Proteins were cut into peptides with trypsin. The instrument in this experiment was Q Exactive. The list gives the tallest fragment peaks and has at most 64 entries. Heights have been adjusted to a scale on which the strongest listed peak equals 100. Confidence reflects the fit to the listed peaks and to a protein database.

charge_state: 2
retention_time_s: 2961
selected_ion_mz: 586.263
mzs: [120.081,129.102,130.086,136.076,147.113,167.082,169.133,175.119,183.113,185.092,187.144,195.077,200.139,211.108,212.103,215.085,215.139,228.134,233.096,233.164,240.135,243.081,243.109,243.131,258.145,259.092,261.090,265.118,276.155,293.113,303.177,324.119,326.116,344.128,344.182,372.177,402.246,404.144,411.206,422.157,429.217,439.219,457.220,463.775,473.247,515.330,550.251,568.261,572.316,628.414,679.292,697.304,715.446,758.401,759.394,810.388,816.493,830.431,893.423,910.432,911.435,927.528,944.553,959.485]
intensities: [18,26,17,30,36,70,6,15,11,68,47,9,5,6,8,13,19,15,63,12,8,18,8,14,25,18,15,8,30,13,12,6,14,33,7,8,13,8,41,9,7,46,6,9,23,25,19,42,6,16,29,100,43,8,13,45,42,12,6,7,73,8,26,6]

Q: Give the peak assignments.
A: {"129.102": "y(1)-H2O", "130.086": "y(1)-NH3", "136.076": "imm(Y)", "147.113": "y(1)", "187.144": "internal TL-CO", "215.139": "internal TL", "233.096": "a(2)", "243.081": "b(2)-H2O", "258.145": "y(2)-H2O", "259.092": "internal EE", "261.090": "b(2)", "265.118": "internal EY-CO", "276.155": "y(2)", "293.113": "internal EY", "344.128": "b(3)-H2O", "344.182": "internal TLE", "372.177": "internal LEE", "404.144": "internal EEY-H2O", "422.157": "internal EEY", "439.219": "y(3)", "550.251": "y(4)-H2O", "568.261": "y(4)", "679.292": "y(5)-H2O", "697.304": "y(5)", "810.388": "y(6)", "893.423": "y(7)-H2O", "911.435": "y(7)"}

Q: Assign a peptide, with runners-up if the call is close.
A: EMTLEEYEK
P(correct): 0.99
Probably co-isolated: LNQTSILVQR, 2+, precursor 586.34. Ions: y(1) 175.119, b(2) 228.134, y(2) 303.177, y(3) 402.246, y(4) 515.330, y(5) 628.414, y(6) 715.446, y(7) 816.493, y(8) 944.553